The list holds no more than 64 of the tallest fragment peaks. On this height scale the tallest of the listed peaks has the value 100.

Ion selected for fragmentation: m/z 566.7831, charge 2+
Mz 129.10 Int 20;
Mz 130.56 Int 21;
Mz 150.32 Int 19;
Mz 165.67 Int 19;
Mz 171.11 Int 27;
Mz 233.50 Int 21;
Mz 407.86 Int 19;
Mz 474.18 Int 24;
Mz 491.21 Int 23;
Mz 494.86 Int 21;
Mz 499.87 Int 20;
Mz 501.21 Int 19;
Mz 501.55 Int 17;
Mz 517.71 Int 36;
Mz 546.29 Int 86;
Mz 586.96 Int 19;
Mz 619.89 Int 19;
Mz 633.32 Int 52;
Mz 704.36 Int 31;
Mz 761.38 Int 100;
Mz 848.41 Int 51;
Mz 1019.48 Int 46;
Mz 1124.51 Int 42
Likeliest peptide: LGNSGASPSSAGK
Probability: 0.99
Modifications: none
Mass error: -0.3 ppm
Intensity explained: 55%
Backbone bonds with an ion: 7 of 12
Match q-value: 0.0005
Species: Homo sapiens
Measured neutral mass: 1131.552 Da
Stretches of unproven order: P8-K13
Assignments:
761.38  y9
546.29  y6
633.32  y7
848.41  y10
1019.48  y12
704.36  y8
171.11  b2
129.10  y1-H2O

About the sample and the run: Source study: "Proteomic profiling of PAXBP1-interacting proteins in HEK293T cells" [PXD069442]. Species: Homo sapiens. Recorded for this sample: strain: HEK293T; material: cells; extract: in-gel tryptic digest of gel slices. Proteolysis was carried out with trypsin. The measurements used Orbitrap Fusion as the mass spectrometer and HCD for fragmentation.